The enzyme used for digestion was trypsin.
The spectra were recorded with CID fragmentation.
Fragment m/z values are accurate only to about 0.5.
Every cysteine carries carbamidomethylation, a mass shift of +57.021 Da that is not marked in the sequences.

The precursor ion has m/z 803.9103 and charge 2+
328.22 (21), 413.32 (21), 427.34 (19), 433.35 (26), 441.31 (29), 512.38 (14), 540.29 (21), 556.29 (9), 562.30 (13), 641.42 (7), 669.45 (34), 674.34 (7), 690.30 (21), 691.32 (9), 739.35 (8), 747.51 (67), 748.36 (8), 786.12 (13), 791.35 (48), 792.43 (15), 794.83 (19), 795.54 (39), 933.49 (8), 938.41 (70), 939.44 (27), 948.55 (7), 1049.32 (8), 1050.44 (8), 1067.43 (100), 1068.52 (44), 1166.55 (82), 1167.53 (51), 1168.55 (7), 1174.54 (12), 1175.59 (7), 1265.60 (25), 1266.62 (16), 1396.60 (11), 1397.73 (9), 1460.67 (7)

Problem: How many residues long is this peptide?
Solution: Residue count: 14.

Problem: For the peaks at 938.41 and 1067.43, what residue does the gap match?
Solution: Gap: 129.02 | Match: glutamate (E) | Residue mass: 129.04

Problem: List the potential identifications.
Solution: LPMVVEFTQESAQK - 99%

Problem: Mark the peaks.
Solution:
y9	1067.43
y10	1166.55
y8	938.41
y13^2+	747.51
y10 M+1	1167.53
y7	791.35
y9 M+1	1068.52
b6	669.45
b4	441.31
y8 M+1	939.44
y4	433.35
y11	1265.60
a4	413.32
b5	540.29
y3-H2O	328.22
y6	690.30
precursor-H2O^2+	794.83
y11 M+1	1266.62
y7 M+1	792.43
a5	512.38
y5	562.30
b10	1174.54
y12	1396.60
y6 M+1	691.32
y12 M+1	1397.73
y9-NH3	1050.44
y9-H2O	1049.32
b13	1460.67
a6	641.42
b10 M+1	1175.59